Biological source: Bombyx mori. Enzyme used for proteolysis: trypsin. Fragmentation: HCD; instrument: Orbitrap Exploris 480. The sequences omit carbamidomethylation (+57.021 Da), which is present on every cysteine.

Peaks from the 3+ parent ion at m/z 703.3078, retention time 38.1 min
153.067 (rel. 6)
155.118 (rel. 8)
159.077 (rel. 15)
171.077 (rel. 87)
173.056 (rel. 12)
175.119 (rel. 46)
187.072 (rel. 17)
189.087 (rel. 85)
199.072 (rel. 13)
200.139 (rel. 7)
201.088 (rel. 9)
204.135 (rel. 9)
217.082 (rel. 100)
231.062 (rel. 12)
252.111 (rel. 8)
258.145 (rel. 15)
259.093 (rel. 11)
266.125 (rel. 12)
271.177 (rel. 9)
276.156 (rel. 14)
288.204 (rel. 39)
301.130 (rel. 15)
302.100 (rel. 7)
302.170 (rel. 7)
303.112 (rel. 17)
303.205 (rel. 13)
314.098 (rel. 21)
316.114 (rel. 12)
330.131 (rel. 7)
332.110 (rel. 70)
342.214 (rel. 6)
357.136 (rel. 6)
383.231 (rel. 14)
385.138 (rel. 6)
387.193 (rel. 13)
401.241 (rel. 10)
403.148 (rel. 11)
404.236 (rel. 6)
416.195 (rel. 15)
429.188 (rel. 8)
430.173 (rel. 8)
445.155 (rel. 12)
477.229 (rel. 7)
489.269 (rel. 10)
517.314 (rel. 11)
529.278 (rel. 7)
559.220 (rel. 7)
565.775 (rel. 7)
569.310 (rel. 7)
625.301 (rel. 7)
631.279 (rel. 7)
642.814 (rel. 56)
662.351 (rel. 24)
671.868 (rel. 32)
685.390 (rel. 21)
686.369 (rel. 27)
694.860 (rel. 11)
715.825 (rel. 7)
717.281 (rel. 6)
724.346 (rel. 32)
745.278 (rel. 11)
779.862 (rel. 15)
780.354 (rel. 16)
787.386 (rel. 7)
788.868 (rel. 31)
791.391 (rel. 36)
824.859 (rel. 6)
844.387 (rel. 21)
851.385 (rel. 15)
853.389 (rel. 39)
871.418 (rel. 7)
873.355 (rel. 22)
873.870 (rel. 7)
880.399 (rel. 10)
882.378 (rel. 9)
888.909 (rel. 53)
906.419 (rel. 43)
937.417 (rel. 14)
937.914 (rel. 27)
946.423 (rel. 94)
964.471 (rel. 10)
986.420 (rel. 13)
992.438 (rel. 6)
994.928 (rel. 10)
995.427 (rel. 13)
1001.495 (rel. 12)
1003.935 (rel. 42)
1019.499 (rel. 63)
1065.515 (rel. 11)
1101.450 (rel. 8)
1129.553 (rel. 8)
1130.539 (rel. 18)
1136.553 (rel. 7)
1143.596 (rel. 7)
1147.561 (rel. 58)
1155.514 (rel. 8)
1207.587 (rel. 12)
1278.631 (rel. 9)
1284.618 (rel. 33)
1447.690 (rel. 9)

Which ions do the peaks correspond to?
ion	m/z
y2	276.16
y5	662.35
y6	791.39
y7	906.42
y8	1019.50
y9	1147.56
y10	1284.62
y10^2	642.81
y11	1447.69
y11^2	724.35
y12^2	788.87
y13^2	853.39
y14^2	888.91
y15^2	946.42
y15^3	631.28
y16^2	1003.94
b2	217.08
b3	332.11
b4	403.15
y2-H2O	258.15
y3-H2O	387.19
y8-H2O	1001.50
y9-H2O	1129.55
y9-NH3	1130.54
y9-NH3^2	565.78
y12-H2O^2	779.86
y12-NH3^2	780.35
y13-H2O^2	844.39
y14-NH3^2	880.40
y15-H2O^2	937.42
y15-NH3^2	937.91
y16-H2O^2	994.93
y16-NH3^2	995.43
b2-H2O	199.07
b3-H2O	314.10
b4-H2O	385.14
a2	189.09
internal DA-CO	159.08
internal DA	187.07
internal AE	201.09
internal DD	231.06
internal EE	259.09
internal HQ	266.13
internal YH	301.13
internal DDA	302.10
internal DAE	316.11
internal AEE	330.13
internal YHQ	429.19
internal EYH	430.17
internal DAEE	445.16
internal EEYH	559.22

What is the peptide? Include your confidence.
TDDAEEYHQLDETREEK
Certainty: high